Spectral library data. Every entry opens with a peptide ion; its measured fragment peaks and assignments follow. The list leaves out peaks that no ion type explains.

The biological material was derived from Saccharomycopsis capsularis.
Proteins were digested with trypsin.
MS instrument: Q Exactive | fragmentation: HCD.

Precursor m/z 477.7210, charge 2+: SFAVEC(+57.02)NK
102.055=3 "imm(E)"
120.081=27 "imm(F)"
129.102=26 "y1-H2O+"
130.086=3 "y1-NH3+"
133.042=3 "imm(C(cam))"
143.117=13 "AV-CO internal"
147.112=7 "y1+"
171.112=6 "AV internal"
191.118=1 "FA-CO internal"
207.112=100 "a2+"
219.112=3 "FA internal"
235.107=25 "b2+"
244.128=4 "y2-NH3+"
261.155=11 "y2+"
272.068=3 "EC(+57.02)-H2O internal"
275.080=3 "C(+57.02)N internal"
290.079=3 "EC(+57.02) internal"
300.155=2 "AVE internal"
306.143=8 "b3+"
403.173=1 "y3-H2O+"
404.158=3 "y3-NH3+"
421.184=10 "y3+"
532.218=6 "y4-H2O+"
550.227=11 "y4+"
649.293=12 "y5+"
720.331=23 "y6+"
Match confidence: 99%

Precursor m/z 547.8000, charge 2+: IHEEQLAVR
101.071=5 "imm(Q)"
102.055=3 "imm(E)"
110.071=90 "imm(H)"
112.087=3 "imm(R-NH3)"
158.092=6 "y1-NH3+"
175.118=27 "y1+"
223.154=21 "a2+"
239.112=9 "HE-CO internal"
249.097=9 "HE-H2O internal"
251.149=64 "b2+"
257.160=4 "y2-NH3+"
267.107=20 "HE internal"
274.186=3 "y2+"
345.222=7 "y3+"
369.138=5 "EEQ-H2O internal"
380.191=11 "b3+"
387.149=3 "EEQ internal"
458.305=7 "y4+"
491.256=96 "y8++"
500.231=2 "EEQL internal"
509.231=2 "b4+"
569.335=2 "y5-NH3+"
586.362=16 "y5+"
637.287=4 "b5+"
715.404=38 "y6+"
826.430=4 "y7-H2O+"
844.445=100 "y7+"
981.492=5 "y8+"
Match confidence: 99%

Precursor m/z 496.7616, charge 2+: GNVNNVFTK
120.081=12 "imm(F)"
129.102=34 "y1-H2O+"
130.086=24 "y1-NH3+"
144.077=4 "a2+"
147.112=37 "y1+"
155.045=35 "b2-NH3+"
172.071=100 "b2+"
186.123=16 "NV-CO internal"
214.118=18 "NV internal"
221.128=3 "FT-CO internal"
229.092=20 "NN internal"
230.149=9 "y2-H2O+"
243.146=3 "a3+"
247.144=4 "VF internal"
248.159=35 "y2+"
249.123=3 "FT internal"
254.113=6 "b3-NH3+"
271.140=6 "b3+"
328.160=28 "NVN internal"
361.186=3 "NVF internal"
368.158=4 "b4-NH3+"
377.218=3 "y3-H2O+"
395.228=37 "y3+"
475.231=4 "NNVF internal"
482.200=3 "b5-NH3+"
494.297=8 "y4+"
591.314=4 "y5-NH3+"
608.338=15 "y5+"
705.353=7 "y6-NH3+"
722.379=35 "y6+"
821.452=11 "y7+"
Match confidence: 99%

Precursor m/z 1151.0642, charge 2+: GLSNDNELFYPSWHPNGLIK
110.071=13 "imm(H)"
120.081=15 "imm(F)"
129.102=12 "y1-H2O+"
136.075=7 "imm(Y)"
143.118=20 "a2+"
147.113=10 "y1+"
171.113=13 "b2+"
202.082=16 "SN internal"
212.103=8 "PN internal"
226.080=8 "NE-H2O internal"
230.076=14 "ND internal"
244.092=13 "NE internal"
258.143=10 "b3+"
260.196=11 "y2+"
269.123=21 "PNG internal"
317.107=15 "SND internal"
357.176=13 "NEL internal"
382.207=21 "PNGL internal"
430.300=18 "y4+"
473.158=7 "NDNE internal"
487.211=7 "b5+"
508.229=11 "PSWH internal"
544.345=7 "y5+"
584.229=14 "b6-NH3+"
624.378=8 "y6-NH3+"
641.395=100 "y6+"
712.290=7 "b7-H2O+"
713.276=21 "b7-NH3+"
730.292=8 "b7+"
778.447=16 "y7+"
826.362=7 "b8-NH3+"
964.529=8 "y8+"
1051.553=11 "y9+"
1131.580=7 "y10-NH3+"
1142.537=7 "parent-NH3++"
1148.616=91 "y10+"
1311.675=24 "y11+"
1312.680=27 "y11+ M+1"
1458.745=21 "y12+"
Match confidence: 99%

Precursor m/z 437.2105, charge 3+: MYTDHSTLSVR
104.053=61 "imm(M)"
110.071=100 "imm(H)"
136.075=63 "imm(Y)"
158.092=8 "y1-NH3+"
159.112=5 "SV-CO internal"
169.096=5 "SV-H2O internal"
175.118=27 "y1+"
187.107=5 "SV internal"
225.098=13 "HS internal"
253.092=12 "DH internal"
267.114=35 "a2+"
336.129=6 "TDH-H2O internal"
354.137=6 "TDH internal"
361.219=14 "y3+"
391.216=16 "y7-H2O++"
400.223=23 "y7++"
457.734=9 "y8++"
474.304=10 "y4+"
499.251=7 "y9-H2O++"
508.260=10 "y9++"
575.348=23 "y5+"
581.282=5 "y10-NH3++"
589.787=7 "y10++"
662.378=51 "y6+"
799.429=9 "y7+"
914.460=5 "y8+"
Match confidence: 99%

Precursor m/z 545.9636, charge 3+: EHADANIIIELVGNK
102.055=6 "a1+"
110.071=27 "imm(H)"
129.102=63 "y1-H2O+"
130.086=14 "y1-NH3+"
147.113=36 "y1+"
185.165=12 "LV-CO internal"
187.071=6 "AD internal"
199.180=20 "II-CO internal"
213.159=6 "LV internal"
215.139=25 "IE-CO internal"
227.176=12 "II internal"
243.133=56 "IE internal"
249.097=29 "b2-H2O+"
261.155=18 "y2+"
267.108=21 "b2+"
271.140=7 "VGN internal"
301.150=10 "y3-NH3+"
318.177=68 "y3+"
320.135=10 "b3-H2O+"
338.144=15 "b3+"
356.217=31 "IIE internal"
417.244=41 "y4+"
435.161=15 "b4-H2O+"
453.171=11 "b4+"
506.195=6 "b5-H2O+"
524.209=19 "b5+"
530.328=30 "y5+"
610.254=7 "a6+"
620.241=29 "b6-H2O+"
638.250=100 "b6+"
641.354=11 "y6-H2O+"
659.371=39 "y6+"
723.341=18 "a7+"
733.326=23 "b7-H2O+"
751.336=65 "b7+"
772.453=59 "y7+"
864.410=13 "b8+"
Match confidence: 99%